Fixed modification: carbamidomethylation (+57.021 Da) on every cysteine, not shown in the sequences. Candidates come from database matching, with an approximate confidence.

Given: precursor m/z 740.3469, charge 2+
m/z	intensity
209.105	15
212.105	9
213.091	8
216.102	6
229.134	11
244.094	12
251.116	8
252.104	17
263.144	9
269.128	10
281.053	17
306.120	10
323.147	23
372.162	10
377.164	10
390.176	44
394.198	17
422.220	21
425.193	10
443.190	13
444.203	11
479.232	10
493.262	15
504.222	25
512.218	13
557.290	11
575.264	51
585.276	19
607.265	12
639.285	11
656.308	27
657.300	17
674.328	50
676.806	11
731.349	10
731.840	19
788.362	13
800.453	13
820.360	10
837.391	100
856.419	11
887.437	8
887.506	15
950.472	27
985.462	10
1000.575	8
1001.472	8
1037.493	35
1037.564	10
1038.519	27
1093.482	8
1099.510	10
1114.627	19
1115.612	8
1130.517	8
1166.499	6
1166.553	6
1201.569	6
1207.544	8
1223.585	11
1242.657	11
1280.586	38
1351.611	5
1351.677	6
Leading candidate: GAAGGESLYVANHAY
Est. probability: 0.99
Runners-up: none
Modifications: none | Formula: C65H94N18O22 | Calculated monoisotopic mass: 1478.6790 Da | Mass error: +0.2 ppm | Explained intensity: 53% | Cleavages seen: 11 of 14 | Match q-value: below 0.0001 | Measured neutral mass: 1478.679 Da
Interpreted peaks: y7 = 837.391; y5 = 575.264; y6 = 674.328; y3 = 390.176; y12 = 1280.586; y9 = 1037.493; y8 = 950.472; y4 = 504.222; internal ANH = 323.147; prec-NH3++ = 731.840; y6-NH3 = 657.300; internal HA = 209.105; b6 = 443.190; b7-H2O = 512.218; b9-H2O = 788.362; internal GGE = 244.094; y11 = 1223.585; y7-NH3 = 820.360; prec-H2O++ = 731.349; b10-H2O = 887.437; y10 = 1166.553; y13 = 1351.611

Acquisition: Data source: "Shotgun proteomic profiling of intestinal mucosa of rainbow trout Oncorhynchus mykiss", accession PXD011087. Species sampled: Oncorhynchus mykiss. Sample details: material: posterior intestinal mucosa; treatment: mock exposure (sterile tryptic soya broth); time: 3 days post exposure; extract: FASP tryptic digest. Cleavage enzyme: trypsin. Measured on TripleTOF 5600.